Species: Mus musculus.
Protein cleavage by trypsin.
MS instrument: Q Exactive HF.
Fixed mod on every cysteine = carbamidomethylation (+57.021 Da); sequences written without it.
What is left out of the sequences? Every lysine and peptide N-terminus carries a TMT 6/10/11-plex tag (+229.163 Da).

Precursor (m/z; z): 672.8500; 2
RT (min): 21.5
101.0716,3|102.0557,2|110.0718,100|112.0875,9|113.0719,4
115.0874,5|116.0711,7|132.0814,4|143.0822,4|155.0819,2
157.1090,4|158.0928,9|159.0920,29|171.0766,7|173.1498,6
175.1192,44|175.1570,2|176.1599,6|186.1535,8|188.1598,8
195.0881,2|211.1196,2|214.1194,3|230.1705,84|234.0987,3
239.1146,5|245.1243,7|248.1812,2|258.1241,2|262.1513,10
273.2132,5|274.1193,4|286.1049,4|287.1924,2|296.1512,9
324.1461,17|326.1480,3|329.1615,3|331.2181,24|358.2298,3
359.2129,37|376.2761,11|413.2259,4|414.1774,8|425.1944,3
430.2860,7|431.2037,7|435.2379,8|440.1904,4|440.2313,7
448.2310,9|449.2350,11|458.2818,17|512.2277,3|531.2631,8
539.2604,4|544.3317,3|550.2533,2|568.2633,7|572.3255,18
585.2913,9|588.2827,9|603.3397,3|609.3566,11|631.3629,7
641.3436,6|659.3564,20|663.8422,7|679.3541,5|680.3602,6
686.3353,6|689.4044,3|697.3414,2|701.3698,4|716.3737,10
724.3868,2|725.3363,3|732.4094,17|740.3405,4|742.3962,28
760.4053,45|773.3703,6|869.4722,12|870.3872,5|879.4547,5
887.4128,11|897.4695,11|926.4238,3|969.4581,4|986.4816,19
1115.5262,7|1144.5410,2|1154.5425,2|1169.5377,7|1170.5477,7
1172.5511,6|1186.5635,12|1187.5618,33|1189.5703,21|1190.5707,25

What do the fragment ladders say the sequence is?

Neutral precursor mass: 1343.685 Da, from m/z 672.8500 at charge 2+.

Stepping through the y ions from the C-terminus, beginning from water plus a proton (19.018):
y1 175.1192: +156.1014 = R
y2 262.1513: +87.0321 = S
y3 448.2310: +186.0797 = W
y4 585.2913: +137.0603 = H
y5 686.3353: +101.0440 = T
y6 773.3703: +87.0350 = S
y7 887.4128: +114.0425 = N
y8 986.4816: +99.0688 = V
Last y ion to whole peptide (MH+): 358.21 = E with the terminal +229.16

b series from the N-terminal end, starting value H+ (1.007):
b1 359.2129: +358.2056 = E with the terminal +229.16
b2 458.2818: +99.0689 = V
b3 572.3255: +114.0437 = N
b4 659.3564: +87.0309 = S
b5 760.4053: +101.0489 = T
b6 897.4695: +137.0642 = H
Remaining mass between the last b ion and MH+ - H2O: 429.21 = an unassigned stretch

Matched peptide: EVNSTHWSR. Calculated mass: 1343.679 Da.

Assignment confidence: confident
Matched peaks:
- imm E, 102.0557
- imm H, 110.0718
- imm R-17, 112.0875
- y1-18, 157.1090
- y1-17, 158.0928
- imm W, 159.0920
- y1, 175.1192
- int. TH-28, 211.1196
- int. VN, 214.1194
- whole tag, 230.1705
- int. TH, 239.1146
- y2-17, 245.1243
- y2, 262.1513
- int. WS, 274.1193
- int. HW-28, 296.1512
- int. HW, 324.1461
- int. STH, 326.1480
- a1, 331.2181
- b1, 359.2129
- int. THW, 425.1944
- a2, 430.2860
- y3-17, 431.2037
- int. NSTH, 440.1904
- b6-18^2+, 440.2313
- y3, 448.2310
- b6^2+, 449.2350
- b2, 458.2818
- int. STHW, 512.2277
- a3, 544.3317
- y4-17, 568.2633
- b3, 572.3255
- y4, 585.2913
- a4, 631.3629
- b4-18, 641.3436
- b4, 659.3564
- precursor-18^2+, 663.8422
- y5, 686.3353
- a5, 732.4094
- b5-18, 742.3962
- b5, 760.4053
- y6, 773.3703
- a6, 869.4722
- y7-17, 870.3872
- b6-18, 879.4547
- y7, 887.4128
- b6, 897.4695
- y8-17, 969.4581
- y8, 986.4816